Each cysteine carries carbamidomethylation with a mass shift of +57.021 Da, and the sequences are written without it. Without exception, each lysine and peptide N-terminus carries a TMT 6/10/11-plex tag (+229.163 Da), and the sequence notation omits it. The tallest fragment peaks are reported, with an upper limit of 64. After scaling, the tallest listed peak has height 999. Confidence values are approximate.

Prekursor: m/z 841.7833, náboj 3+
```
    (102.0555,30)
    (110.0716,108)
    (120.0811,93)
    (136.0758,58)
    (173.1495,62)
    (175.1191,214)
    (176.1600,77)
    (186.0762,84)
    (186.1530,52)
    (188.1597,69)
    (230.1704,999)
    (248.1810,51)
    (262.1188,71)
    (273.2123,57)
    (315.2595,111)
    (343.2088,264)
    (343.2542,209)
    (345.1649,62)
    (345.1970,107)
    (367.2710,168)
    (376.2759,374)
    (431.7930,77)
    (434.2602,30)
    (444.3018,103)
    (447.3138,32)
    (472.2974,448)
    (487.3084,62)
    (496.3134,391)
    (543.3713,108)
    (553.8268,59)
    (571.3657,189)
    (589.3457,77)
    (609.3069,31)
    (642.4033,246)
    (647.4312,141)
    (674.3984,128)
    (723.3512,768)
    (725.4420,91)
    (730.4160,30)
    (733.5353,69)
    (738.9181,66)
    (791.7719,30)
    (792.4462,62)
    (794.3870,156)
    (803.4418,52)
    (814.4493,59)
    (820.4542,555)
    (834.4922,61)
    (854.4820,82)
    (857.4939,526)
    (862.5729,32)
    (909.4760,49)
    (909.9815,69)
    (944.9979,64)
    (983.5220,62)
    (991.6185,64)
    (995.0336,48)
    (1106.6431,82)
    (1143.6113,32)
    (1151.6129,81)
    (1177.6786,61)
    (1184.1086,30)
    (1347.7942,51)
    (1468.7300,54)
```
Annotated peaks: cleaved tag 230.1704, p-CH4SO 3+ 820.4542, b2 472.2974, y4 2+ 496.3134, y1 376.2759, b4 642.4033, b1 343.2542, b3 571.3657, y2 2+ 367.2710, y8 2+ 674.3984, a1 315.2595, a3 543.3713, a2 444.3018, b5-CH4SO 725.4420, y5 1106.6431, b6-CH4SO 854.4820, y3 2+ 431.7930, y6 2+ 589.3457, y2 733.5353, y9 2+ 738.9181, y4 991.6185, b7-CH4SO 983.5220, y4-H2O 2+ 487.3084, y6 1177.6786, y5 2+ 553.8268, b12-CH4SO 1468.7300, y10 2+ 803.4418, y8 1347.7942, y3 862.5729, E immonium 102.0555
Candidate peptides:
  LEVAM[Oxidation]EEEGLADEEKK (confidence 90%)
Modifications: oxidation on M5 | Share of listed intensity explained: 58% | From protein: Serine/threonine-protein kinase 38-like (Stk38l, Q7TSE6) | Position in protein: 49-64 | Organism: Mus musculus | Order not fixed by the main ion series: M5-E6, G9-L10

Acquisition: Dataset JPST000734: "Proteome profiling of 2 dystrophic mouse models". Species of origin: Mus musculus. Recorded for this sample: strain: C57BL/6 background; material: tibialis anterior muscle; health: mixed: healthy and Duchenne muscular dystrophy models; time: 80 weeks of age; multiplexed genotypes: wild type, mdx, mdx52 (3 mice each); fraction: IEF fraction 25. Digestion enzyme: trypsin. Instrument used: Q Exactive. Fragmentation used: HCD.